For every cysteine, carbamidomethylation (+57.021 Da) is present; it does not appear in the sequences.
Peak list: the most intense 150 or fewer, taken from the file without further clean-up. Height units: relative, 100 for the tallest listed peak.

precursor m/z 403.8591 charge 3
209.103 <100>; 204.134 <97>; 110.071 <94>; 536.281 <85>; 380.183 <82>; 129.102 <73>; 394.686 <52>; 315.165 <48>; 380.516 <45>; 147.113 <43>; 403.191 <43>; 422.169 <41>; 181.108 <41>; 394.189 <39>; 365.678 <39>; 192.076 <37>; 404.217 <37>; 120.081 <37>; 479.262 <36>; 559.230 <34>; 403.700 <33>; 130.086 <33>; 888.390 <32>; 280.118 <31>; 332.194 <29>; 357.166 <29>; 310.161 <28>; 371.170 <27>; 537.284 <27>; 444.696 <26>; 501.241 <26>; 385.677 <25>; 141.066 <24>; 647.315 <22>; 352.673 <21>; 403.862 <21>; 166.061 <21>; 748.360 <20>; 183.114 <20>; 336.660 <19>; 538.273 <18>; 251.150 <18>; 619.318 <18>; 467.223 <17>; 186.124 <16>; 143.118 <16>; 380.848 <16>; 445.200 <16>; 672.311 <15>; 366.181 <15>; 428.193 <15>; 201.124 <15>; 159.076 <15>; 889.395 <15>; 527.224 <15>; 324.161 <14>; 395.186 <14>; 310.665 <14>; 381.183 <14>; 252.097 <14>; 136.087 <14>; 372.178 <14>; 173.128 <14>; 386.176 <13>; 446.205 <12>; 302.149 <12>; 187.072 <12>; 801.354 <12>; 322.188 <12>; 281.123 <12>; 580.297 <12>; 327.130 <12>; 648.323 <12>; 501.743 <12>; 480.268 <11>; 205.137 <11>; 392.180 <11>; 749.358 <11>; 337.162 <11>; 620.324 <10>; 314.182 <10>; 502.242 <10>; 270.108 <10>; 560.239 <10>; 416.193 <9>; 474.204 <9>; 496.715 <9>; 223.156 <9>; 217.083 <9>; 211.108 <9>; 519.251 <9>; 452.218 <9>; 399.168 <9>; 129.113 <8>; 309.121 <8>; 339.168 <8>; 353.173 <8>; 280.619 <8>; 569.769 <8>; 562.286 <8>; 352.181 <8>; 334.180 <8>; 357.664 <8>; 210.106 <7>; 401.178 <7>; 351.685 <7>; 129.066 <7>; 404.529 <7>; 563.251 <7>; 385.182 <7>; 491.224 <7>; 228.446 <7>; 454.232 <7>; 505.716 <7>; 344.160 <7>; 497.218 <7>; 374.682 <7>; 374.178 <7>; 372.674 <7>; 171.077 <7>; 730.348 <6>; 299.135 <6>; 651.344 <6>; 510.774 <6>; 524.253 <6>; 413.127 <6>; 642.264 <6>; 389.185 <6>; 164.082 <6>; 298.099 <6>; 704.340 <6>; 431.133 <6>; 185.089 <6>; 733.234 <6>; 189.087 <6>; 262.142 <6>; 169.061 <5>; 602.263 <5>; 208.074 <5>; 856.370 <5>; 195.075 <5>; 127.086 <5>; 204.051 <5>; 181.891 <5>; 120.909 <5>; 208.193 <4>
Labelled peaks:
Imm-H 110.071
y1-H2O 129.102
y1-NH3 130.086
y1 147.113
a2 181.108
b2 209.103
b2 isotope 210.106
y2 262.142
y4++ 280.118
y4++ isotope 280.619
b3 322.188
y5++ 336.660
y5++ isotope 337.162
y9+++ 380.183
y9+++ isotope 380.516
y9+++ 2nd isotope 380.848
y9+++ 3rd isotope 381.183
y6-H2O++ 392.180
y6++ 401.178
precursor+++ 403.862
int(HCD) 413.127
y3 422.169
y7++ 444.696
y7++ isotope 445.200
int(HLSE) 467.223
y8++ 501.241
y8++ isotope 501.743
y8++ 2nd isotope 502.242
y4 559.230
y9++ 569.769
b6 651.344
y5 672.311
y6 801.354
y7 888.390
y7 isotope 889.395
Suggested sequence: AHLSELHCDK
Chance of being right: 99%
Other contenders: n/a
Modified residues: only the fixed ones
Molecular formula: C50H80N16O17S
Calculated monoisotopic mass: 1208.5608 Da
Matched intensity: 36%
Bond coverage: 9 of 9
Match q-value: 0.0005
Termini: one end was not made by the enzyme

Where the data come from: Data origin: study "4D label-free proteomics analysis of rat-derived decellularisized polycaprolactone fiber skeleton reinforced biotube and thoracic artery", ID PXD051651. This sample is of Rattus norvegicus origin. Peptides were generated by digestion with trypsin. Acquired on Orbitrap Fusion with HCD.